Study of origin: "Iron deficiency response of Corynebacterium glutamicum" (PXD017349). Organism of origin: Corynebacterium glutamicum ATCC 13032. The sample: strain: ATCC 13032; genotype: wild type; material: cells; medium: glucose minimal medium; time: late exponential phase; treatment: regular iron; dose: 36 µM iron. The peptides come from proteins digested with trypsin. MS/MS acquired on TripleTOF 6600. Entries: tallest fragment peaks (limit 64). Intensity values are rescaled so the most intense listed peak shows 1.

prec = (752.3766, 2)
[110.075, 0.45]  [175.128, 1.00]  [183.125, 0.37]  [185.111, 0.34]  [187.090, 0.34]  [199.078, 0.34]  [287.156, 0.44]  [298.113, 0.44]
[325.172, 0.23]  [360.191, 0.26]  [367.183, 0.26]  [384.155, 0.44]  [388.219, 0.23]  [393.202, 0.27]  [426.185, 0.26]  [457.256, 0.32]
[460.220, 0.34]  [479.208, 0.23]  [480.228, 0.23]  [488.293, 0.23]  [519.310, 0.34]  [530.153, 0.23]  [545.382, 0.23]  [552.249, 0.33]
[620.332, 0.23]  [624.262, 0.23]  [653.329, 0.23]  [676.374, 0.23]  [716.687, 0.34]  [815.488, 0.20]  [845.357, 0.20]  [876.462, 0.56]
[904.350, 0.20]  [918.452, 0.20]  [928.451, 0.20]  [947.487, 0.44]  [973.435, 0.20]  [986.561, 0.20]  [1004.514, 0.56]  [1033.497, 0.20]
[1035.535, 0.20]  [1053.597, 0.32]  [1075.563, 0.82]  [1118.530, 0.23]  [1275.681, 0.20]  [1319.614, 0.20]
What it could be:
- IAEDAGASAVMALER: 90%
Modifications: none | Theoretical neutral mass: 1502.7399 Da | Mass error: -0.8 ppm | Explained intensity: 18% | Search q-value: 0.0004 | Source protein: Pyridoxal 5'-phosphate synthase subunit PdxS (pdxS, P82134) | Residues: 56-70 | Order not fixed by the main ion series: I1-A2, E3-D4, S8-R15
Annotated peaks:
876.462: y8
947.487: y9
1004.514: y10
1075.563: y11
1319.614: y13